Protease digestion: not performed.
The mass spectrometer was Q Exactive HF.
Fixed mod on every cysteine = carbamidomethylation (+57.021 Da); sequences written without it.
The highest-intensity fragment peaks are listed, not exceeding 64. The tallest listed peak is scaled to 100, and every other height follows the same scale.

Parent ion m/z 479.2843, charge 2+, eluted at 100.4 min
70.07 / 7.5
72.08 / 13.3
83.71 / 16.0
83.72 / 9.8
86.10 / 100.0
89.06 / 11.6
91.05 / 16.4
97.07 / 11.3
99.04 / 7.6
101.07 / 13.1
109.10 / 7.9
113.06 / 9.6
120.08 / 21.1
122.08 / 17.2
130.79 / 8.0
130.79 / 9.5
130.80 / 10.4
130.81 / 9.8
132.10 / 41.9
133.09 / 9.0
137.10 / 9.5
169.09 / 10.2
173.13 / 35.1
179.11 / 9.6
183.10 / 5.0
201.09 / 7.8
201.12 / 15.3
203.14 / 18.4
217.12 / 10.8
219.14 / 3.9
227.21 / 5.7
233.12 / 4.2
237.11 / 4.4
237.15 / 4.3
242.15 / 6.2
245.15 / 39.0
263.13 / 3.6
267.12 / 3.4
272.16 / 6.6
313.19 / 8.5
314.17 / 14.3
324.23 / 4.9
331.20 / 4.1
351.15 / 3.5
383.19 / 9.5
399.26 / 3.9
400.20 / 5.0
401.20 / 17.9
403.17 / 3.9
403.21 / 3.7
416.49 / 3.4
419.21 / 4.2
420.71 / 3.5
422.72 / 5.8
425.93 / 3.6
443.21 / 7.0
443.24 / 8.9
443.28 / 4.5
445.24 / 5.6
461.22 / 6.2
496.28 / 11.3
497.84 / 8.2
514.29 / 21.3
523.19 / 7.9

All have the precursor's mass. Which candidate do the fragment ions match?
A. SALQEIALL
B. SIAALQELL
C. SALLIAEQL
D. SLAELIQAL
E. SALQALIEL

Best fit: D

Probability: 0.99
Assigned peaks: 132.10 y1, 203.14 y2, 331.20 y3, 201.12 b2, 272.16 b3, 401.20 b4, 514.29 b5, 313.19 y3-H2O, 314.17 y3-NH3, 383.19 b4-H2O, 496.28 b5-H2O, 173.13 a2, 201.09 internal AE, 242.15 internal IQ, 86.10 immonium L/I, 101.07 immonium Q